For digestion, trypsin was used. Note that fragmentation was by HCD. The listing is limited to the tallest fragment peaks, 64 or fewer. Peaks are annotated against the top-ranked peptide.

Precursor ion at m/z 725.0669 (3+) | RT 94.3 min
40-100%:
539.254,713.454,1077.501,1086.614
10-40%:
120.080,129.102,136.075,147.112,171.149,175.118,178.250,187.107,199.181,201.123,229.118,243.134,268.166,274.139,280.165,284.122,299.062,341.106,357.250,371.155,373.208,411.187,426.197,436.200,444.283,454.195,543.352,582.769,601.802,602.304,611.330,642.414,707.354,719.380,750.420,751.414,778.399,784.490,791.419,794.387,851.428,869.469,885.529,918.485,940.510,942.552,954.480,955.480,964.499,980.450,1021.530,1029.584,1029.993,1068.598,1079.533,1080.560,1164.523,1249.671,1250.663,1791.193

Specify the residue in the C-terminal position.
Lysine [K].

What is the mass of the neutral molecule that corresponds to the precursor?
M = (m/z − 1.00728) × 3 = 2172.179 Da.

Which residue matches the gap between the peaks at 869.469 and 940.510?
gap=71.041; residue=alanine (A); residue mass=71.037

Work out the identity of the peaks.
y7 = 713.454, y12 = 1086.614, immonium F = 120.080, y8 = 784.490, b9 = 940.510, y10 = 942.552, y3 = 357.250, y4 = 444.283, b8 = 869.469, y11 = 1029.584, y6 = 642.414, y5 = 543.352, y1-18 = 129.102, y9 = 885.529, y1 = 147.112, y12-18 = 1068.598, precursor-17^3 = 719.380

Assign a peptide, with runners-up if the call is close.
AKQGELLEAFGSGTAAVVSPIK, 99%

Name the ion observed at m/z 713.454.
m/z 713.454 is y7: the last 7 residues (AVVSPIK), charge 1+.